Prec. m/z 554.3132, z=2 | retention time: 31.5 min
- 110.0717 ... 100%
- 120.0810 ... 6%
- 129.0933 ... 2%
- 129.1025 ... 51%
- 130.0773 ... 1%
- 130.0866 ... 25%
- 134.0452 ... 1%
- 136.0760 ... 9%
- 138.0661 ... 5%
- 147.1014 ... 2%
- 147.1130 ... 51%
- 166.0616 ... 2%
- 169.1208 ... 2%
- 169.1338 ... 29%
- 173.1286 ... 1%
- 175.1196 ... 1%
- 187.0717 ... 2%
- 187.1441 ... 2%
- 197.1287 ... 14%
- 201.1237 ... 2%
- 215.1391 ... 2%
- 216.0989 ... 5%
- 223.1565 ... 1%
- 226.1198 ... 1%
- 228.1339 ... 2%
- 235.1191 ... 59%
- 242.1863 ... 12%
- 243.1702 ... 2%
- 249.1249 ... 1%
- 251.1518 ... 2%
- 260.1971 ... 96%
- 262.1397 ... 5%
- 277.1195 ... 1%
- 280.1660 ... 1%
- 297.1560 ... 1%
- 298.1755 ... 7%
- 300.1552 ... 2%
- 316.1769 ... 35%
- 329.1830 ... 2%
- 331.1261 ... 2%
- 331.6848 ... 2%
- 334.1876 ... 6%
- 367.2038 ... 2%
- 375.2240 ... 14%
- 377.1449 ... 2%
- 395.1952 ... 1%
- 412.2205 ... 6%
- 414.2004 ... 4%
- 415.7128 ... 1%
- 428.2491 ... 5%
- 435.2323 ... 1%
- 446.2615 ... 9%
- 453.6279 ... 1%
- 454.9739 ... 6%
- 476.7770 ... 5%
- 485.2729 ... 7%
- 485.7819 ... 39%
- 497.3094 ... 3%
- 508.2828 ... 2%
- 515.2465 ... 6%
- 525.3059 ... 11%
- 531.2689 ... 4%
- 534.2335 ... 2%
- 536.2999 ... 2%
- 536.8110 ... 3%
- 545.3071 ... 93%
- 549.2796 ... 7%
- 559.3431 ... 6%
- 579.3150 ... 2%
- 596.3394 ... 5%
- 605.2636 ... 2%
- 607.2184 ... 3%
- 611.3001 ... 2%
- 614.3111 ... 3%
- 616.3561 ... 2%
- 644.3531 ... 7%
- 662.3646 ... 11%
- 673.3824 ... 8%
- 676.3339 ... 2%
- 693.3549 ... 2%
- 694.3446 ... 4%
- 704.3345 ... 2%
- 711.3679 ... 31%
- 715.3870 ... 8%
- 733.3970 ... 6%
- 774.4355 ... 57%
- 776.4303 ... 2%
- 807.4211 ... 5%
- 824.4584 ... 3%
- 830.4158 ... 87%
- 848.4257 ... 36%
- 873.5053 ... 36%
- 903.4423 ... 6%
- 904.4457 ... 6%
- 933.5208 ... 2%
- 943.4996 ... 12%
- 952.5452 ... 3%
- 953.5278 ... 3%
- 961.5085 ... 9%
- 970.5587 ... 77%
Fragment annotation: 147.1130 -> y1 +K | 260.1971 -> y2 +L | 375.2240 -> y3 +D | 446.2615 -> y4 +A | 559.3431 -> y5 +L | 673.3824 -> y6 +N | 774.4355 -> y7 +T | 873.5053 -> y8 +V | 970.5587 -> y9 +P | 485.7819 -> y9^2 | 235.1191 -> b2 +HP | 334.1876 -> b3 +V | 435.2323 -> b4 +T | 549.2796 -> b5 +N | 662.3646 -> b6 +L | 331.6848 -> b6^2 | 733.3970 -> b7 +A | 367.2038 -> b7^2 | 848.4257 -> b8 +D | 961.5085 -> b9 +L | 129.1025 -> y1-H2O | 130.0866 -> y1-NH3 | 242.1863 -> y2-H2O | 243.1702 -> y2-NH3 | 428.2491 -> y4-H2O | 952.5452 -> y9-H2O | 953.5278 -> y9-NH3 | 476.7770 -> y9-H2O^2 | 316.1769 -> b3-H2O | 531.2689 -> b5-H2O | 644.3531 -> b6-H2O | 715.3870 -> b7-H2O | 830.4158 -> b8-H2O | 415.7128 -> b8-H2O^2 | 943.4996 -> b9-H2O | 933.5208 -> a9 | 545.3071 -> p-H2O^2 | 169.1338 -> internal-PV-CO | 173.1286 -> internal-VT-CO | 187.0717 -> internal-AD | 197.1287 -> internal-PV | 201.1237 -> internal-VT | 216.0989 -> internal-TN | 228.1339 -> internal-NL | 280.1660 -> internal-PVT-H2O | 298.1755 -> internal-PVT | 300.1552 -> internal-LAD | 329.1830 -> internal-TNL | 412.2205 -> internal-PVTN | 414.2004 -> internal-NLAD | 525.3059 -> internal-PVTNL | 596.3394 -> internal-PVTNLA | 110.0717 -> imm(H)
Hits:
  HPVTNLADLK (99%)
Modified residues: none | Elemental formula: C49H82N14O15 | Backbone bonds with an ion: 9 of 9 | Protein match: Doublecortin domain-containing protein 2B (DCDC2B, A2VCK2) | Protein's organism: Homo sapiens | Residues the ladder does not order: none

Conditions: Sampled organism(s): Homo sapiens. Fragmentation: HCD.